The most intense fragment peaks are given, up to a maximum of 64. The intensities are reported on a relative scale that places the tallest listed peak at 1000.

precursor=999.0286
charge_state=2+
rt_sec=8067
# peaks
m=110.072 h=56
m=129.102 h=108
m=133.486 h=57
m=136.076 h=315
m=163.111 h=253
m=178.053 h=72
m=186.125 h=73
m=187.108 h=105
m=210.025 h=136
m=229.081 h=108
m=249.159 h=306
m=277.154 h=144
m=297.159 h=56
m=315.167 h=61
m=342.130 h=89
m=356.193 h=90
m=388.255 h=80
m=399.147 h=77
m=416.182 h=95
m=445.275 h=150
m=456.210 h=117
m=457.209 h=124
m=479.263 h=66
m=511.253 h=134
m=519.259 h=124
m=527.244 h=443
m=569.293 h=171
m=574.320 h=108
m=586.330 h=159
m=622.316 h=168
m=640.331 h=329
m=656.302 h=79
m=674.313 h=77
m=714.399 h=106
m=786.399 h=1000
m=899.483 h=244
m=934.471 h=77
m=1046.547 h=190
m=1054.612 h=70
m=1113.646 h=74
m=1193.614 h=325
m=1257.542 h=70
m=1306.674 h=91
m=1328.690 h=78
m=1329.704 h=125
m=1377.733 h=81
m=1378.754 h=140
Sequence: YLGNATAIFFLPDEGKLQ
ID confidence: probable
Lower-ranked matches: none close
Formula: C94H141N21O27
Precursor error: +6.0 ppm
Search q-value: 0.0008
Taxon: Homo sapiens
Cleavage: one end was not made by the enzyme
Residues the ladder does not order: Y1-L2, G3-A5, A7-I8, P12-D13, K16-Q18
Annotation: y3+ (388.255); y4+ (445.275); y5+ (574.320); y7+ (786.399); y8+ (899.483); y9+ (1046.547); y10+ (1193.614); y12+ (1377.733); b2+ (277.154); b5+ (519.259); b7-NH3+ (674.313); b9-NH3+ (934.471); a2+ (249.159); internal GK (186.125); internal EGK (315.167); internal PDE (342.130); internal LGNA (356.193); internal PDEG (399.147); internal AIFF (479.263); internal PDEGK (527.244); internal PDEGKL (640.331); imm(Y) (136.076)

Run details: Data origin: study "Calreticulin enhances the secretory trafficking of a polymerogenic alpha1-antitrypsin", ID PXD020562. Derived from Homo sapiens. The sample: strain: Huh7.5; material: hepatoma cells; treatment: transfected with eYFP-ATZ; extract: GFP-Trap pull-down of eYFP-ATZ. The sample was digested using trypsin. Peptides were fragmented with HCD.